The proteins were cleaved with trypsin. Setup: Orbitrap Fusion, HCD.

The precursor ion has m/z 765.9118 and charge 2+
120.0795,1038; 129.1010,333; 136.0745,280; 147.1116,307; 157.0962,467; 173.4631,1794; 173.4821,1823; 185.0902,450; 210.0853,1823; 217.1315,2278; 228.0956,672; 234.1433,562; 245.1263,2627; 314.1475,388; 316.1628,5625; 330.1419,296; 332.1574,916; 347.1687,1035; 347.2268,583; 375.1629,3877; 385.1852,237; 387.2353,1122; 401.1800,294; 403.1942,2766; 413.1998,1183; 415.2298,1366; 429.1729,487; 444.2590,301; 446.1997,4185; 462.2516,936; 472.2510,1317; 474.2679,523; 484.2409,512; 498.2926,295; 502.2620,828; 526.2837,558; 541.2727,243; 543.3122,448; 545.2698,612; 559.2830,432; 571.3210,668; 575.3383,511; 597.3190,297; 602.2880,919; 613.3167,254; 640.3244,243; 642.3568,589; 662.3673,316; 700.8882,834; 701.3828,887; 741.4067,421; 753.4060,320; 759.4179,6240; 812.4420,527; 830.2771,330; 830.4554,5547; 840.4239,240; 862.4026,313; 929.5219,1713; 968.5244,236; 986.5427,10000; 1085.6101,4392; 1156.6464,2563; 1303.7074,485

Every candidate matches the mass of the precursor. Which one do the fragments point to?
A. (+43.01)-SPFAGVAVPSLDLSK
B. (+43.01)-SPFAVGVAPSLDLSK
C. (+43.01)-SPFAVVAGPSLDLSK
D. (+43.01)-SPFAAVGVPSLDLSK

B, namely (+43.01)-SPFAVGVAPSLDLSK. Tally of matched b and y ions: 17 for A, 20 for B, 17 for C and 15 for D.

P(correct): 90%
Explained peaks: immonium F (120.0795); y1-H2O (129.1010); y1 (147.1116); int VG (157.0962); int PS (185.0902); b2-H2O (210.0853); int PF-CO (217.1315); b2 (228.0956); y2 (234.1433); int PF (245.1263); int PFA (316.1628); a3 (347.1687); y3 (347.2268); b3 (375.1629); int PSLD (413.1998); int PFAV (415.2298); b4 (446.1997); y4 (462.2516); int PFAVG (472.2510); int PSLDL (526.2837); y11²⁺ (543.3122); b5 (545.2698); int PFAVGV (571.3210); y5 (575.3383); b6 (602.2880); int PSLDLS (613.3167); y6 (662.3673); y14²⁺ (700.8882); y7-H2O (741.4067); y7 (759.4179); y8-H2O (812.4420); y8 (830.4554); y9 (929.5219); y10-H2O (968.5244); y10 (986.5427); y11 (1085.6101); y12 (1156.6464); y13 (1303.7074)